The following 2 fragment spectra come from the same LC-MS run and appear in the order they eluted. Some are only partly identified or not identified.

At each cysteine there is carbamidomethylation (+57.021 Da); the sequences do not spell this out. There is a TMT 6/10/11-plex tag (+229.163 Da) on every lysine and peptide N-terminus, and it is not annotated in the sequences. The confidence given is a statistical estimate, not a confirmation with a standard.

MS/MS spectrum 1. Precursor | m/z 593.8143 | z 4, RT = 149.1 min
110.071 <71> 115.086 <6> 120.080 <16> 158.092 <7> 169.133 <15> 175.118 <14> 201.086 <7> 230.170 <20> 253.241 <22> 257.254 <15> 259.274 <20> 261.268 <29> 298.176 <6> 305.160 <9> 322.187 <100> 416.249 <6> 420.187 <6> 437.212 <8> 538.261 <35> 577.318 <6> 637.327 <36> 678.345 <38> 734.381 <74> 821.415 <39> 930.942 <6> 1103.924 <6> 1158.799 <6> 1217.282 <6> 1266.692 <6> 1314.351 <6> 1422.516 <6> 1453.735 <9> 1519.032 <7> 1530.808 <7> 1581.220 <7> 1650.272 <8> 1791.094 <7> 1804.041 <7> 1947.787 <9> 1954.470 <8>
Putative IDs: {"WFN[Deamidated]GRPIHAELSPVTDFR": "90%"}
Calculated monoisotopic mass: 2371.2276 Da
Intensity explained: 69%
Source protein: Splicing factor U2AF 35 kDa subunit (MGAL_10B018936, A0A8B6ECS1)
Peak annotations: 175.118 (y1) | 322.187 (y2) | 437.212 (y3) | 538.261 (y4) | 637.327 (y5) | 734.381 (y6) | 821.415 (y7) | 416.249 (b1) | 678.345 (b3) | 158.092 (y1-NH3) | 305.160 (y2-NH3) | 420.187 (y3-NH3) | 201.086 (int(AE)) | 298.176 (int(LSP)) | 110.071 (imm(H)) | 120.080 (imm(F)) | 230.170 (whole tag)

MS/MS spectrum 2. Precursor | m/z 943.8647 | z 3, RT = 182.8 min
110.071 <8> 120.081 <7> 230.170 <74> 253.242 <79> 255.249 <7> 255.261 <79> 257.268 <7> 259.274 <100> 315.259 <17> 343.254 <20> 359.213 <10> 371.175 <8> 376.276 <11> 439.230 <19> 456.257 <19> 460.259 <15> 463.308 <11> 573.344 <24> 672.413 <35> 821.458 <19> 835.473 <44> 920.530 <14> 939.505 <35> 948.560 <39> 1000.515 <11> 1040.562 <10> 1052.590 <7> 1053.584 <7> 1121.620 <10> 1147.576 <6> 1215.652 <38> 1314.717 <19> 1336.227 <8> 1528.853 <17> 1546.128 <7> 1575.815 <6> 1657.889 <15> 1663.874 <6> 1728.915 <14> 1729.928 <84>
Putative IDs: {"IVSYEVVSKEDLLQMEMK as its M+1 isotope": "70%"}
Peak annotations: 376.276 (y1) | 1121.620 (y7) | 343.254 (b1) | 821.458 (b5) | 920.530 (b6) | 439.230 (y5-H2O²⁺) | 315.259 (a1) | 230.170 (whole tag)

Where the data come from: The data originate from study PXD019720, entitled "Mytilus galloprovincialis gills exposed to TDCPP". Derived from Mytilus galloprovincialis. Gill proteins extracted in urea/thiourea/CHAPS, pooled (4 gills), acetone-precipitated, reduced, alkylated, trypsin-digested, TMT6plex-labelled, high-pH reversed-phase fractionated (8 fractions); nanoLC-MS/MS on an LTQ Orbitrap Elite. Sample conditions: run type: fraction series; material: gills; mixed conditions: control, solvent control (acetone) and TDCPP 10 µg/L at 7 and 28 days; extract: high pH reversed-phase peptide fraction; fraction: fraction 6. The protease here was trypsin. Acquisition was done on LTQ Orbitrap Elite.